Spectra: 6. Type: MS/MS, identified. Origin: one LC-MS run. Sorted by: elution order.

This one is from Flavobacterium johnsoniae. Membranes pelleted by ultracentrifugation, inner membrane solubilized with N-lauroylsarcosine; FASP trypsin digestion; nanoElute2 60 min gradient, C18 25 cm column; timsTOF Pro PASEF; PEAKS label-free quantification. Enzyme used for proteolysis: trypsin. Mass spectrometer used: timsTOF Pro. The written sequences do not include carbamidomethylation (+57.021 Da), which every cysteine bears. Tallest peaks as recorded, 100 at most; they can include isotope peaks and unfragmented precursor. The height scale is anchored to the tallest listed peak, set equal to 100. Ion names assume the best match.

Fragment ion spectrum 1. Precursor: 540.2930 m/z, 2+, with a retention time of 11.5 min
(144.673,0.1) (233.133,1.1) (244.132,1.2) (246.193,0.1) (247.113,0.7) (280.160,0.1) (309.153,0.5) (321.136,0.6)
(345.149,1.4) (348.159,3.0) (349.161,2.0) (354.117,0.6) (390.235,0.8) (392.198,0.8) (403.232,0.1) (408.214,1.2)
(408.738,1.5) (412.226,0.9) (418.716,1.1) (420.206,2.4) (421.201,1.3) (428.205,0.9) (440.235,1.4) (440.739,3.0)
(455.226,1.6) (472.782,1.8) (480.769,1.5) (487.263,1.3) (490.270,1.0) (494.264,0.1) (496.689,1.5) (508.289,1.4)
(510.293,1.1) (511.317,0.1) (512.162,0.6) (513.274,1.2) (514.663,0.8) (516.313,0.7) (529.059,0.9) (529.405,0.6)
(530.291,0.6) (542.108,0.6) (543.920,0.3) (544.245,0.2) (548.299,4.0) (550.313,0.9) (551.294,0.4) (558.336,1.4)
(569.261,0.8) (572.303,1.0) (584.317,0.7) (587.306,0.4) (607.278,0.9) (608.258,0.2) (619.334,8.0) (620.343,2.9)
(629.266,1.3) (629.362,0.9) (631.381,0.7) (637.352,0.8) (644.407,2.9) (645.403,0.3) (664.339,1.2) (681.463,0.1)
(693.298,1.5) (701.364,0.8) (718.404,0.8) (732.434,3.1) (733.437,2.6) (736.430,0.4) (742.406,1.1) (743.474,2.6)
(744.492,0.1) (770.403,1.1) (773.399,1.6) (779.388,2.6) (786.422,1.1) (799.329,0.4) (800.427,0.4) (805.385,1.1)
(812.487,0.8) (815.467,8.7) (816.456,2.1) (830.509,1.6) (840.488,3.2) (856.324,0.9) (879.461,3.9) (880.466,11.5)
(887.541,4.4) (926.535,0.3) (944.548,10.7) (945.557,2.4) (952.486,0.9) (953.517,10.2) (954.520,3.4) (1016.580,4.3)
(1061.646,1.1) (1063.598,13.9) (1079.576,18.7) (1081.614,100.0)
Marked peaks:
m/z 390.235: y3
m/z 548.299: y5
m/z 619.334: y6
m/z 732.434: y7
m/z 879.461: y8
m/z 440.235: y8 2+
m/z 348.159: b3
m/z 805.385: b8
m/z 530.291: y5-H2O
m/z 815.467: y8-CH4SO
m/z 480.769: y9-H2O 2+
m/z 1079.576: parent
m/z 620.343: y6 isotope
m/z 733.437: y7 isotope
Putative peptide: TVM[Oxidation]IAGTDKK, very likely, 90%

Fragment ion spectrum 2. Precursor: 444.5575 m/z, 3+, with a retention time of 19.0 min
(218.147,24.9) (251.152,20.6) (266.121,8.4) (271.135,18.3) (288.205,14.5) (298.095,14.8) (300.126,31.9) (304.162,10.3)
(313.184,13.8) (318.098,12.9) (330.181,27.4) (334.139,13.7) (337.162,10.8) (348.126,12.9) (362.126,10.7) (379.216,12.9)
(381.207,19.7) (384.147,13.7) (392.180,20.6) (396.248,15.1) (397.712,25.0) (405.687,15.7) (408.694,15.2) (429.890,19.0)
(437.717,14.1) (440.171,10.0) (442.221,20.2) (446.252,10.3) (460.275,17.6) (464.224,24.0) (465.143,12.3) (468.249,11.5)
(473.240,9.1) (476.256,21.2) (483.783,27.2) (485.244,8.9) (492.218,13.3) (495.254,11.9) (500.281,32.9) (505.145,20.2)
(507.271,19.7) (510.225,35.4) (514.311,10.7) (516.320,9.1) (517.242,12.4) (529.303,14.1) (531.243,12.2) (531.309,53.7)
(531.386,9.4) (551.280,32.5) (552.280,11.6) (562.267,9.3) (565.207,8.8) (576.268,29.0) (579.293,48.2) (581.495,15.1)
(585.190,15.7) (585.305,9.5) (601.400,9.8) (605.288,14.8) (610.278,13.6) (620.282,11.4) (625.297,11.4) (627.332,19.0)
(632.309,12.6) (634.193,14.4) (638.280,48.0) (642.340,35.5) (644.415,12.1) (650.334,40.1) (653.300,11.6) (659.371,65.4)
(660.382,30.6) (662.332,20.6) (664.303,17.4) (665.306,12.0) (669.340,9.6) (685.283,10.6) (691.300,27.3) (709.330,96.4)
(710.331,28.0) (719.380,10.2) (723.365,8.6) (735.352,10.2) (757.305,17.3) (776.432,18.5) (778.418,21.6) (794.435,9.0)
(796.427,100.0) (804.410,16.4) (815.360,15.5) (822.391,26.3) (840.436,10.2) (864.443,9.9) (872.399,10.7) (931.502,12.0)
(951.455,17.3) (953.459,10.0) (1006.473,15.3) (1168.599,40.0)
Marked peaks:
m/z 218.147: y2
m/z 460.275: y4
m/z 531.309: y5
m/z 659.371: y6
m/z 796.427: y7
m/z 1168.599: y11
m/z 872.399: b8
m/z 642.340: y6-NH3
m/z 778.418: y7-H2O
m/z 446.252: y8-H2O 2+
m/z 392.180: b7-H2O 2+
m/z 313.184: int. QAI
m/z 337.162: int. HQA
Putative peptide: YSDGLHQAIEAK, near certain, 99%

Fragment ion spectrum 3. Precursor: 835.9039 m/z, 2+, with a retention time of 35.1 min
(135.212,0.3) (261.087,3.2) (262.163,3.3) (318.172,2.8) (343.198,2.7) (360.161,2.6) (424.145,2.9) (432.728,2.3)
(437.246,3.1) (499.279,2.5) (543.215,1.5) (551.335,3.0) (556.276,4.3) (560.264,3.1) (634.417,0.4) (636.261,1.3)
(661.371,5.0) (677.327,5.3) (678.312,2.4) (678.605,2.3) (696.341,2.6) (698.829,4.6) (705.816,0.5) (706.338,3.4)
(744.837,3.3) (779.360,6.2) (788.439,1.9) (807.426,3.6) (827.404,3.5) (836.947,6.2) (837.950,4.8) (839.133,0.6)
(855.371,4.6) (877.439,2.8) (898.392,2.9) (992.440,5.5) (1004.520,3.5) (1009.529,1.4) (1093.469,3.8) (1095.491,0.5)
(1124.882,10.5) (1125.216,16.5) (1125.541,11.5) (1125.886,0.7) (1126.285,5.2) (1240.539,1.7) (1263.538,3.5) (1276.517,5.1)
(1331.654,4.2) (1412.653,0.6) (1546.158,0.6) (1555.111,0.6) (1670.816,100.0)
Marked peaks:
m/z 855.371: y6
m/z 992.440: y7
m/z 1093.469: y8
m/z 1240.539: y9
m/z 677.327: y10 2+
m/z 705.816: y11 2+
m/z 779.360: y12 2+
m/z 678.312: y5-NH3
m/z 661.371: b6-H2O
m/z 827.404: parent-NH3 2+
Putative peptide: IFGIFTHCQYQEK, very likely, 90%

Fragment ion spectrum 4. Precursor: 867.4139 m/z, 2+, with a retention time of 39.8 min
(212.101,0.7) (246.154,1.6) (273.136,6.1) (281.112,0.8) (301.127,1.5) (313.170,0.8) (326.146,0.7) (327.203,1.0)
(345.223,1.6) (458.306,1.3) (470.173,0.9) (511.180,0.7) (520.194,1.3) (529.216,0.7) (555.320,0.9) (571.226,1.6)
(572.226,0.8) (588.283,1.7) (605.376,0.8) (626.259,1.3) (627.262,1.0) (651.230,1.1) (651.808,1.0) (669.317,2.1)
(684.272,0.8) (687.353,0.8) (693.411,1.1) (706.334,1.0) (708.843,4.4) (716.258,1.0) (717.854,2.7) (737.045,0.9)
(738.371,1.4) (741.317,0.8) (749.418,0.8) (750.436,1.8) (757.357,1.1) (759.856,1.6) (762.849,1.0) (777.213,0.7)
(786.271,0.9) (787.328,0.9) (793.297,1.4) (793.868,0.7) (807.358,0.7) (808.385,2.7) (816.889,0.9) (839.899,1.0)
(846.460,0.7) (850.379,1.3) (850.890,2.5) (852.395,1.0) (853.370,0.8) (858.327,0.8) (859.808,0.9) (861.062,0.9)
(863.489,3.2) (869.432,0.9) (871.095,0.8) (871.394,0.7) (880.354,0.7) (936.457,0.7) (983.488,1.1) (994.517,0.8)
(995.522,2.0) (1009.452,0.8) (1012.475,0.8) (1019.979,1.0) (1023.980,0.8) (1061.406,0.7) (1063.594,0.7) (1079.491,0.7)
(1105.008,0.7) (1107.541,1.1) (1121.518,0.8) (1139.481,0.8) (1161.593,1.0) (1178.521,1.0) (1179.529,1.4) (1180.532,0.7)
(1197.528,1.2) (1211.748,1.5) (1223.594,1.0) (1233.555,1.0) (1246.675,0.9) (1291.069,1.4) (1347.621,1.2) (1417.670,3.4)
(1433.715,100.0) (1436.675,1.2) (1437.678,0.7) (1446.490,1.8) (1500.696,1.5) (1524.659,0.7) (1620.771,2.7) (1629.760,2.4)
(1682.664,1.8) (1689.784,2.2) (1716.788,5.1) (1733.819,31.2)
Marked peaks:
m/z 246.154: y2
m/z 345.223: y3
m/z 458.306: y4
m/z 605.376: y5
m/z 749.418: y7
m/z 994.517: y9
m/z 301.127: b2
m/z 626.259: b5
m/z 708.843: y13-NH3 2+
m/z 273.136: a2
m/z 1733.819: parent
m/z 212.101: int. PN
m/z 326.146: int. PNN
m/z 571.226: int. PNNNM
m/z 572.226: int. PNNNM isotope
m/z 627.262: b5 isotope
Putative peptide: NWPNNNMNGSFLVAR, very likely, 90%

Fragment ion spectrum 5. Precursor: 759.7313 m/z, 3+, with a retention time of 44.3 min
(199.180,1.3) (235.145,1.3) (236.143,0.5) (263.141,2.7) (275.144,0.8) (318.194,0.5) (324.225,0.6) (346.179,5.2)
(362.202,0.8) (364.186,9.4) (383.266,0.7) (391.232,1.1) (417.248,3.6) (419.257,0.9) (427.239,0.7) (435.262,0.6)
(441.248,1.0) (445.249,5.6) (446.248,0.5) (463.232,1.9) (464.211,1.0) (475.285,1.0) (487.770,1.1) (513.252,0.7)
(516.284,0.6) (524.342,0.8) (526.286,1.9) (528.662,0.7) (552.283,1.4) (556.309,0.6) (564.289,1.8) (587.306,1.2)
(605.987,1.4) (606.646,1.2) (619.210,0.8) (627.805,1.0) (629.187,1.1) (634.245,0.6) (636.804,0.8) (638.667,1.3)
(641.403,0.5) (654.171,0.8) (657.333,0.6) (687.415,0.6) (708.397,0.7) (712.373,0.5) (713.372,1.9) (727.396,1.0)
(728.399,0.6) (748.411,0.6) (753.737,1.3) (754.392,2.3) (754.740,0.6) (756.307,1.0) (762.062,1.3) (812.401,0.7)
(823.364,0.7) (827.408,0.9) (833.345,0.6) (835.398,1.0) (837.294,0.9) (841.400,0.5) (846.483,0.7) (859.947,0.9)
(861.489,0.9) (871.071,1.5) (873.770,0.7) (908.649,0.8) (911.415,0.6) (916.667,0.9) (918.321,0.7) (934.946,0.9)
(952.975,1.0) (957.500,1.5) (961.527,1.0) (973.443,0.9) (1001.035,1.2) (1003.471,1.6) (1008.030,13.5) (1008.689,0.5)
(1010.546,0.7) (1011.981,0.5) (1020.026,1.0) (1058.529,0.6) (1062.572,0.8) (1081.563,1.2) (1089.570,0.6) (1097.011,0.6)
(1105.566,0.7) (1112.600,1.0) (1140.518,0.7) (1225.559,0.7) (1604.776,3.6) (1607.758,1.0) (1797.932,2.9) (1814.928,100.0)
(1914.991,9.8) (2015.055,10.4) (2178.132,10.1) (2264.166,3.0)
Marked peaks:
m/z 362.202: y3
m/z 475.285: y4
m/z 487.770: y8 2+
m/z 552.283: y9 2+
m/z 1604.776: y13
m/z 1814.928: y15
m/z 957.500: y16 2+
m/z 638.667: y16 3+
m/z 2015.055: y17
m/z 1008.030: y17 2+
m/z 2178.132: y18
m/z 1089.570: y18 2+
m/z 263.141: b2
m/z 364.186: b3
m/z 587.306: y5-NH3
m/z 636.804: y10-NH3 2+
m/z 1797.932: y15-NH3
m/z 346.179: b3-H2O
m/z 445.249: b4-H2O
m/z 235.145: a2
m/z 753.737: parent-H2O 3+
m/z 526.286: int. PLISD
m/z 712.373: int. PLISDW
m/z 446.248: b4-H2O isotope
Putative peptide: VYTVPLISDWENQKEISQK, very likely, 90%

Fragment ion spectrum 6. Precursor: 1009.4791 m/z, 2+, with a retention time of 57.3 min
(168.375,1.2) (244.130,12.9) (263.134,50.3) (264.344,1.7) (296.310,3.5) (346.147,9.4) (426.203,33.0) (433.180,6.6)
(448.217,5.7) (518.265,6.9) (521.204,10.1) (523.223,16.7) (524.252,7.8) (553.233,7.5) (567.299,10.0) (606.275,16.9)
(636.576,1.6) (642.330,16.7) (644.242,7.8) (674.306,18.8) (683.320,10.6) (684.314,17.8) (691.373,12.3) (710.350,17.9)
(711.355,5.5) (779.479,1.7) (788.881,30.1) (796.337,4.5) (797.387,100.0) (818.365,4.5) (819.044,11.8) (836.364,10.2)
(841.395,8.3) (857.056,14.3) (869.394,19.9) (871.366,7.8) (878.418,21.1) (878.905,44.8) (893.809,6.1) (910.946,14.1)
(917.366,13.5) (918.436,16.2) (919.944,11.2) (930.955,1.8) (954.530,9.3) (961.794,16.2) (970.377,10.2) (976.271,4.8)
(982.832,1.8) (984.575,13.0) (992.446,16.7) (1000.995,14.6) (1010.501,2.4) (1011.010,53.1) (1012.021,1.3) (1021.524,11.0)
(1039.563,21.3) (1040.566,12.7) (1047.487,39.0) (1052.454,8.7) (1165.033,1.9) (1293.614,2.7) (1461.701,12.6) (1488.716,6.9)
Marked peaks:
m/z 263.134: y2
m/z 426.203: y3
m/z 710.350: y6
m/z 1047.487: b9
m/z 524.252: b9 2+
m/z 683.320: b12 2+
m/z 878.418: b15 2+
m/z 523.223: y4-NH3
m/z 797.387: y14-H2O 2+
m/z 917.366: b8-NH3
m/z 674.306: b12-H2O 2+
m/z 1461.701: b13-NH3
m/z 869.394: b15-H2O 2+
m/z 918.436: b16-NH3 2+
m/z 448.217: int. GINY
m/z 711.355: y6 isotope
Putative peptide: EYNFGHSVLNFGINYPF, very likely, 90%